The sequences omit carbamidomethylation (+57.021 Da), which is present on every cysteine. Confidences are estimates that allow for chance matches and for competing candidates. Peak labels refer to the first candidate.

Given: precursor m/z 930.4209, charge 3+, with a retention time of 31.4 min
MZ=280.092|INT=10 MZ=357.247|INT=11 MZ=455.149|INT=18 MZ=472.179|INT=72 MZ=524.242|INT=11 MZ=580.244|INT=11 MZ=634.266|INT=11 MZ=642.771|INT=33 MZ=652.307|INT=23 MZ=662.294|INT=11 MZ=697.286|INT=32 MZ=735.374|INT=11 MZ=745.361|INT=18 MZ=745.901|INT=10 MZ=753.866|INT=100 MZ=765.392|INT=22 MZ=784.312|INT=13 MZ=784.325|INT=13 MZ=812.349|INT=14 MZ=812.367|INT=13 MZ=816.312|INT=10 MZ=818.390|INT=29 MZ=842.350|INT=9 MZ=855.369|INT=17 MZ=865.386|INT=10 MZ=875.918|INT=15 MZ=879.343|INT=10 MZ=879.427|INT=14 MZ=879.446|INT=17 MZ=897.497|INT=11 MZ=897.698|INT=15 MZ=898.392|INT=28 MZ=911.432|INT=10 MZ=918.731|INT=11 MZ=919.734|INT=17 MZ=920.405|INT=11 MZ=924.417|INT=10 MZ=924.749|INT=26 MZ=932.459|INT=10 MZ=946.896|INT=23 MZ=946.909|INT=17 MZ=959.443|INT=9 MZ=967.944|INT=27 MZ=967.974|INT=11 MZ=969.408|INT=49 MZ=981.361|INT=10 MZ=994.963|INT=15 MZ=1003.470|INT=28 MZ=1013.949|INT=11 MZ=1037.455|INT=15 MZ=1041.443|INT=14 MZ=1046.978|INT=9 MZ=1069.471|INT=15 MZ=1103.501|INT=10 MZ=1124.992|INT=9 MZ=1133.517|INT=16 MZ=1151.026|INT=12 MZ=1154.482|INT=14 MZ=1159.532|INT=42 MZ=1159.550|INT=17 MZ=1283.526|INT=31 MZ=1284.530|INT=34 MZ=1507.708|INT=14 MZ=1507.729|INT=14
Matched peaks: 357.247 [y3 +PLK]; 524.242 [y4 +S[+79.9663]]; 652.307 [y5 +Q]; 765.392 [y6 +L]; 879.427 [y7 +N]; 753.866 [y13 2+]; 818.390 [y14 2+ +E]; 967.944 [y17 2+ +NAN]; 1003.470 [y18 2+ +A]; 1046.978 [y19 2+ +S]; 1159.532 [y21 2+ +PQ]; 472.179 [b4]; 697.286 [b6 +PQ]; 784.325 [b7 +S]; 855.369 [b8 +A]; 969.408 [b9 +N]; 1154.482 [b11 +AN]; 1283.526 [b12 +E]; 745.361 [y13-NH3 2+]; 959.443 [y17-NH3 2+]; 994.963 [y18-NH3 2+]; 1151.026 [y21-NH3 2+]; 455.149 [b4-NH3]; 924.417 [parent-H2O 3+]; 924.749 [parent-NH3 3+]; 1284.530 [b12 13C]
Assignment: NNDQPQSANANEPQDSTVNLQS[+79.9663]PLK 0.99
Chemical formula: C110H178N35O48P; Calculated monoisotopic mass: 2788.2301 Da; Precursor mass error: +3.9 ppm; Intensity explained: 57%; Species: Homo sapiens; Precursor neutral mass: 2788.241 Da; Stretches of unproven order: N1-Q4, P5-Q6, A10-N11, P13-V18, P23-K25

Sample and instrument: Taxon: Homo sapiens. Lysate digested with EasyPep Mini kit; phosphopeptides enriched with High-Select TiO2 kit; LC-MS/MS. Sample details: strain: HEK293T; material: cell lysate; extract: TiO2 phosphopeptide enrichment. The protease here was trypsin.